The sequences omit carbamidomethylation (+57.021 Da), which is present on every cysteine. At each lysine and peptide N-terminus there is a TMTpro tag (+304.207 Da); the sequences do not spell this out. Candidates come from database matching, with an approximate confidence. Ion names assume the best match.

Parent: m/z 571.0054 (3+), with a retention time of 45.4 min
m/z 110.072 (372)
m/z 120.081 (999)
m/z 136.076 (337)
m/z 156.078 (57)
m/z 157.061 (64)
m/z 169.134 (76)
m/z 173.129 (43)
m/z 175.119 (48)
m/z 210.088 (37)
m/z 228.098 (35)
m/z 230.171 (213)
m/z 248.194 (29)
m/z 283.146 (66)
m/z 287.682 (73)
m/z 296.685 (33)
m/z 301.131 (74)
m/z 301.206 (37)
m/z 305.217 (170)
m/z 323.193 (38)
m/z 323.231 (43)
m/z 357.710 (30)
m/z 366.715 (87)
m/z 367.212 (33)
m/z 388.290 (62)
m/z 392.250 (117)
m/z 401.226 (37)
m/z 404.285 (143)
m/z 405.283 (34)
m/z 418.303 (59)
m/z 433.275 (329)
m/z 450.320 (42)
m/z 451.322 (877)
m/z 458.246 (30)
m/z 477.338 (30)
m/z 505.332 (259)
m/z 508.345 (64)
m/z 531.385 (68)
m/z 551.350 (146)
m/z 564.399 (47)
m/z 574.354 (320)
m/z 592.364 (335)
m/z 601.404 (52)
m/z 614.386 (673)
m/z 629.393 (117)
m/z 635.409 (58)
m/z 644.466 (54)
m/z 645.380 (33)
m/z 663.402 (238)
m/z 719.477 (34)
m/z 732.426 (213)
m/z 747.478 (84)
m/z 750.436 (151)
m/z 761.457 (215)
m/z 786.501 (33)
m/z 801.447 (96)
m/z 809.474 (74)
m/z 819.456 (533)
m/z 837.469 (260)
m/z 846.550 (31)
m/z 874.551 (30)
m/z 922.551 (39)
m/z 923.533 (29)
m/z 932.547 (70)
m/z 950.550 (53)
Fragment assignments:
451.322: y1 +K
614.386: y2 +Y
761.457: y3 +F
392.250: b1 +S
505.332: b2 +L
592.364: b3 +S
663.402: b4 +A
750.436: b5 +S
837.469: b6 +S
950.550: b7 +L
574.354: b3-H2O
732.426: b5-H2O
819.456: b6-H2O
932.547: b7-H2O
477.338: a2
635.409: a4
809.474: a6
922.551: a7
120.081: immonium F
136.076: immonium Y
305.217: whole tag
Hits:
1. SLSASSLFYK	99%
Modified residues: only the fixed ones
Formula: C67[13C]14H129N13[15N]4O22
Calculated monoisotopic mass: 1709.9849 Da
Precursor mass error: +5.5 ppm
Explained intensity: 66%
Backbone bonds with an ion: 9 of 9
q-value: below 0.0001
Protein match: Mannosyl-oligosaccharide glucosidase (Mogs, Q80UM7)
Protein's organism: Mus musculus
Measured neutral mass: 1709.994 Da

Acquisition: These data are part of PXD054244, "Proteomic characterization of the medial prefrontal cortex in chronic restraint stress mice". Species of origin: Mus musculus. Conditions of this sample: material: medial prefrontal cortex. The peptides result from digestion with trypsin. The mass spectrometer was Orbitrap Fusion Lumos.